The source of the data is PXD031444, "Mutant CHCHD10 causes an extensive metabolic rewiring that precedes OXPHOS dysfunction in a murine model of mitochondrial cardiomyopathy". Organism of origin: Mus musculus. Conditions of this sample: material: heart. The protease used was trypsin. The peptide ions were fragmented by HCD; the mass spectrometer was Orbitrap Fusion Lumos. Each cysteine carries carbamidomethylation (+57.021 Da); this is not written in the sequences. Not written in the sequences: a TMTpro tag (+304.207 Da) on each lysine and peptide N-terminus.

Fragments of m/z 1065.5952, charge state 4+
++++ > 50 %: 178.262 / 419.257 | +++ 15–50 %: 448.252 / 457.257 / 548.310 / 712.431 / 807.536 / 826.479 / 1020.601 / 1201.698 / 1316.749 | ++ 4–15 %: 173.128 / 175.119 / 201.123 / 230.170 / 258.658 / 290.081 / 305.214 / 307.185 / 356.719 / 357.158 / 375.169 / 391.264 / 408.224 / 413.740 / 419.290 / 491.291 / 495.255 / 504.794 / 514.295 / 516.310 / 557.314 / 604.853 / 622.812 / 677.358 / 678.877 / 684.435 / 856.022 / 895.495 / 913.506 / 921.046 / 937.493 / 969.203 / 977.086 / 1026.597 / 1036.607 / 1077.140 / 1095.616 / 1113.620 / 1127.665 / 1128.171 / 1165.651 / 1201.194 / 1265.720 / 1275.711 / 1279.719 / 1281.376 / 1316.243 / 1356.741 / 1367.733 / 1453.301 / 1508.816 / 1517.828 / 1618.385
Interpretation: NPPVNSLSLECLTEFTISLEKLENDKSIR (near certain)
Chemical formula: C169[13C]21H315N41[15N]6O59S
Calculated mass: 4258.3341 Da
Bonds covered: 19 of 28
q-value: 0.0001
From protein: Enoyl-CoA delta isomerase 1, mitochondrial (Eci1, P42125)
Protein's organism: Mus musculus
Measured neutral mass: 4258.352 Da
Residues whose order the peaks leave open: P3-V4, L9-L12, L19-E20, K21-L22, N24-D25, K26-I28
Peaks accounted for: internal SL-CO 173.128, y1 175.119, internal SL 201.123, internal EC 290.081, cleaved tag 305.214, internal CLT-H2O 357.158, internal CLT 375.169, a1 391.264, internal PPVN 408.224, b1 419.257, internal PPVNS 495.255, b2 516.310, a4 684.435, b4 712.431, y4 807.536, b5 826.479, y9++ 856.022, b6-H2O 895.495, b6 913.506, y11++ 977.086, y12++ 1020.601, b7 1026.597, y6 1036.607, y13++ 1077.140, b8-H2O 1095.616, b8 1113.620, y14++ 1127.665, y14++ isotope 1128.171, y7 1165.651, y15++ 1201.194, y15++ isotope 1201.698, y16++ 1265.720, y17++ 1316.243, y17++ isotope 1316.749, y20-NH3++ 1508.816